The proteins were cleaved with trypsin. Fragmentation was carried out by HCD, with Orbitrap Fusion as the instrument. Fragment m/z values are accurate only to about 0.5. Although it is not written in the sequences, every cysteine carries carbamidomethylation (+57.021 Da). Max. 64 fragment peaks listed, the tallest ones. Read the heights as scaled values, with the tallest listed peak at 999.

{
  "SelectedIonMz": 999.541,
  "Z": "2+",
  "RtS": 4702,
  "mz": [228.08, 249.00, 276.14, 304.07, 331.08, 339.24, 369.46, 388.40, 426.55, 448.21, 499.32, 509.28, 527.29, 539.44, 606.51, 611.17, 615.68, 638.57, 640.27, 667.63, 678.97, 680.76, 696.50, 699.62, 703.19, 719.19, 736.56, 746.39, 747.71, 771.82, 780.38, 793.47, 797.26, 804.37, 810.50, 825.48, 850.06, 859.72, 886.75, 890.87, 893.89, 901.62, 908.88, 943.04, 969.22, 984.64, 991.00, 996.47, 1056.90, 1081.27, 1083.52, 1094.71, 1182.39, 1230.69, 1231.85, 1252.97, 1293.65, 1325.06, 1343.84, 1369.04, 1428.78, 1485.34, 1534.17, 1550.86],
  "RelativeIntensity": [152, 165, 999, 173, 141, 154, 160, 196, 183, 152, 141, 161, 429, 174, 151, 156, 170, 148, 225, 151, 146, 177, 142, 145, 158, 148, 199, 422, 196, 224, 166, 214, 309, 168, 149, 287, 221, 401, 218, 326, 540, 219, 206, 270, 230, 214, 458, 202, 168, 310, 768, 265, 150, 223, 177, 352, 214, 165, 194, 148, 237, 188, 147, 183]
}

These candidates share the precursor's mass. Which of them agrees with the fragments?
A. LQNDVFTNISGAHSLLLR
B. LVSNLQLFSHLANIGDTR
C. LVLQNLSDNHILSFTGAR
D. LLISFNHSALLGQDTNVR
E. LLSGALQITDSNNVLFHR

Choice B (LVSNLQLFSHLANIGDTR). For the b and y ions, the match counts are 3 for A, 18 for B, 6 for C, 4 for D and 2 for E.

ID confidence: high, 99%
Assignments:
- y2, 276.14
- y4, 448.21
- y7, 746.39
- y9, 996.47
- y10, 1083.52
- y11, 1230.69
- y12, 1343.84
- y13^2, 736.56
- y15^2, 850.06
- y16^2, 893.89
- y17^2, 943.04
- b5, 527.29
- b14, 1550.86
- b5-H2O, 509.28
- b9-H2O, 984.64
- a5, 499.32
- precursor-H2O^2, 991.00
- y11 isotope, 1231.85